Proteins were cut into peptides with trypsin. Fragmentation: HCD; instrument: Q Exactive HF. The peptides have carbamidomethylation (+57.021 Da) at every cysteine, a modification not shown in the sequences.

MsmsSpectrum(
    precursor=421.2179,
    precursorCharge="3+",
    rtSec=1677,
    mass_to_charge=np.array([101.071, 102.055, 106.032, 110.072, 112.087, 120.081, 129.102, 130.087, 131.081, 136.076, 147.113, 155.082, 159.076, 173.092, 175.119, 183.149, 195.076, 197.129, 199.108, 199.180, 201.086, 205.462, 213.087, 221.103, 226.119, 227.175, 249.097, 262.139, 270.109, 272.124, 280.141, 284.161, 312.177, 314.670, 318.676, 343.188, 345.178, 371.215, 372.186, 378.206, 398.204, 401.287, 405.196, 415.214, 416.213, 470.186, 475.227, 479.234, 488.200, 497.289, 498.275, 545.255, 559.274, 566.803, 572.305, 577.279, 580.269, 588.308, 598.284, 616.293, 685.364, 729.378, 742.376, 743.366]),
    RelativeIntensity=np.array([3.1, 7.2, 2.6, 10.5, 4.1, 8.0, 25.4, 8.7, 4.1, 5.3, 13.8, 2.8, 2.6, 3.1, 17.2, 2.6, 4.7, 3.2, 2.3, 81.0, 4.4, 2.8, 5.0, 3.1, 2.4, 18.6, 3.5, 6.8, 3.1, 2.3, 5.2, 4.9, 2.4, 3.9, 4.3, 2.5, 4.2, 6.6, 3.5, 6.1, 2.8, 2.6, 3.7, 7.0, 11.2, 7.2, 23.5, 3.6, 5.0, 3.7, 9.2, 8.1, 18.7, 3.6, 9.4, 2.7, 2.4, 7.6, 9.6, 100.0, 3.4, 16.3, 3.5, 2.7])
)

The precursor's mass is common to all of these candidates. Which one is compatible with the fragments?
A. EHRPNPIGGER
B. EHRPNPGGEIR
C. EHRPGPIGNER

Candidate C. b and y ions that find a matching peak: 5 for A, 5 for B and 9 for C.

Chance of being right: 99%
Fragment matches: y1 +R at 175.12, y4 +GNE at 475.23, y5 +I at 588.31, y6 +P at 685.36, y6^2+ at 343.19, y7 +G at 742.38, y9^2+ +RP at 498.28, y10^2+ +H at 566.80, y10^3+ at 378.21, b5 at 577.28, b2-18 at 249.10, b3-18 at 405.20, b5-18 at 559.27, b5-18^2+ at 280.14, a1 at 102.06, precursor-18^3+ at 415.21, imm H at 110.07, imm R-17 at 112.09